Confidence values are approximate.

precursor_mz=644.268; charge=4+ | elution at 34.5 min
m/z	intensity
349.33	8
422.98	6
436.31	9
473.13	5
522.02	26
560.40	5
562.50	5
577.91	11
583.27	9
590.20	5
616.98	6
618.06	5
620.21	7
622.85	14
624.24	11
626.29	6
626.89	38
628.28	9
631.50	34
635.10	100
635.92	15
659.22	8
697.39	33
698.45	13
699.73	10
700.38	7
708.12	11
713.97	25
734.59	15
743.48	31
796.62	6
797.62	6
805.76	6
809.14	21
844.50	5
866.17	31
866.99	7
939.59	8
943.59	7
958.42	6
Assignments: 422.98 [y7++], 436.31 [y4], 577.91 [b17+++], 583.27 [y5], 626.89 [b18+++], 697.39 [y6], 698.45 [y6 isotope], 699.73 [b14++], 713.97 [b20+++], 734.59 [b15-H2O++], 743.48 [b15++], 809.14 [b16++], 844.50 [y7], 866.17 [b17++], 939.59 [b18++], 958.42 [y8]
Candidates:
1) GPPSR[Methyl]GGHMDDGGYSMNFNM[Oxidation]SSSR (prob. 90%)
Mods: methylation on R5 and oxidation on M20; Chemical formula: C103H156N34O38S3; Intensity explained: 46%; Backbone bonds with an ion: 7 of 23; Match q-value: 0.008; Observed mass: 2573.043 Da; Order taken from the database: G1-Y14, S21-R24

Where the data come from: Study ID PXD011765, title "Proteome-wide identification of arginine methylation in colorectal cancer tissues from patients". organism=Homo sapiens. Experimental condition: material: colon tumour tissue, pooled from 10 patients; clinical group: colorectal cancer stage II and III. Enzymatic digestion was performed using trypsin. Spectra were recorded on LTQ Orbitrap Velos using CID fragmentation. MS2 resolution: low (0.5 m/z tolerance).